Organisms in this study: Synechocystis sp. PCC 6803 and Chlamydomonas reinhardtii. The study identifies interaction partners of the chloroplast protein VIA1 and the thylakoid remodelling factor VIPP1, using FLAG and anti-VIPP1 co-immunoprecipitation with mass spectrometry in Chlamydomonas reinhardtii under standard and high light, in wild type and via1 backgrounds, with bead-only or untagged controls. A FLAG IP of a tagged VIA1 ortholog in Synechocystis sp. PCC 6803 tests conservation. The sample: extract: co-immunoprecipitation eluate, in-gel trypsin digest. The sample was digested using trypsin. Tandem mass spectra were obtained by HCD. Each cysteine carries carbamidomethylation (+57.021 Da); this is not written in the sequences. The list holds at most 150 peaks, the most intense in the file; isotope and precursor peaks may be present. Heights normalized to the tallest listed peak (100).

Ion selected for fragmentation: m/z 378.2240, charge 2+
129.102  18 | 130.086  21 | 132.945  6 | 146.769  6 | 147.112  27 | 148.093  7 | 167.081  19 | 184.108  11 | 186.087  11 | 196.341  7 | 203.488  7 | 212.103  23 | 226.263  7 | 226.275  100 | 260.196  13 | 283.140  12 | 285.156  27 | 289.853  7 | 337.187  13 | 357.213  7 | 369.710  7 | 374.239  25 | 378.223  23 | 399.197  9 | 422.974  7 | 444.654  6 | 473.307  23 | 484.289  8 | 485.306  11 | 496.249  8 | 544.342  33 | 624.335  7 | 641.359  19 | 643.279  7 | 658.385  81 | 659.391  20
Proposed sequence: PNAVNLK, 99%
Molecular formula: C33H58N10O10 | Matched intensity: 65% | Cleavages seen: 6 of 6 | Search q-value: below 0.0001 | Taxon: Chlamydomonas reinhardtii
Labelled peaks:
  658.385 y6
  544.342 y5
  147.112 y1
  285.156 NAV internal
  374.239 y3
  473.307 y4
  212.103 b2
  378.223 parent^2
  130.086 y1-NH3
  659.391 y6 iso1
  641.359 y6-NH3
  129.102 y1-H2O
  260.196 y2
  283.140 b3
  184.108 a2
  186.087 NA internal
  399.197 NAVN internal
  496.249 b5
  357.213 y3-NH3
  369.710 parent-NH3^2